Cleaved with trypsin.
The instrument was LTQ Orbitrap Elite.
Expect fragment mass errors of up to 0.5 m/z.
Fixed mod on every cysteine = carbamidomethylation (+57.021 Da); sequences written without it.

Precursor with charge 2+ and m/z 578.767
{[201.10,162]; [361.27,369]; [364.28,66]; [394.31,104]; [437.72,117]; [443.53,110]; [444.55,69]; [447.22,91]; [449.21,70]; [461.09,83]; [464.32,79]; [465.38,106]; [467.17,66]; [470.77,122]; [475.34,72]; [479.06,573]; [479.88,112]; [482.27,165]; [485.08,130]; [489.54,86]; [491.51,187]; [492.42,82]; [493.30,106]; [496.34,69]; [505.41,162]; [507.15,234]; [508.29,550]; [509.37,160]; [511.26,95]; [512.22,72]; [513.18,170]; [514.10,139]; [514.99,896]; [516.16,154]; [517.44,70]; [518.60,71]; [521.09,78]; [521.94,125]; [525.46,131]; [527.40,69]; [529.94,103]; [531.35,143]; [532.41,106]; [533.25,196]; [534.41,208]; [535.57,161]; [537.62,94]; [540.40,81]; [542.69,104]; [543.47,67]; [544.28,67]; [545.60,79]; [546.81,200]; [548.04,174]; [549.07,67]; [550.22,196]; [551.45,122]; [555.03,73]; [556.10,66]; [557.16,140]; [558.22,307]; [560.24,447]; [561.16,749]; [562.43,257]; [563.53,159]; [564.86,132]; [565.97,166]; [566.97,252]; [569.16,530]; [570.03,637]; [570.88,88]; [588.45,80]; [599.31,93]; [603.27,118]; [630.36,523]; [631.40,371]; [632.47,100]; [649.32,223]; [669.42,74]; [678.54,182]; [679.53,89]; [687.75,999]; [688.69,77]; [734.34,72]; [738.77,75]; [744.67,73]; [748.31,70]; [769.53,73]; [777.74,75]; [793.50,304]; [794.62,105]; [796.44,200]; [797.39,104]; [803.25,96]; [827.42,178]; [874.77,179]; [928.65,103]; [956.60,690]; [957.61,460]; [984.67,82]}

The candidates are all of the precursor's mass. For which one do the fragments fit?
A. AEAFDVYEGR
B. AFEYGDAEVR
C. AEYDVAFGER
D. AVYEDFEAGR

C
Number of matched b and y ions: 9 for A, 2 for B, 11 for C and 2 for D.

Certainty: near certain, 99%
Fragment annotation: 201.10 = b2; 361.27 = y3; 364.28 = b3; 479.06 = y8(2+) or b4; 508.29 = y4; 509.37 = y4 iso1; 570.03 = p-H2O(2+); 649.32 = b6; 678.54 = y6; 679.53 = y6 iso1; 793.50 = y7; 794.62 = y7 iso1; 796.44 = b7; 797.39 = b7 iso1; 956.60 = y8; 957.61 = y8 iso1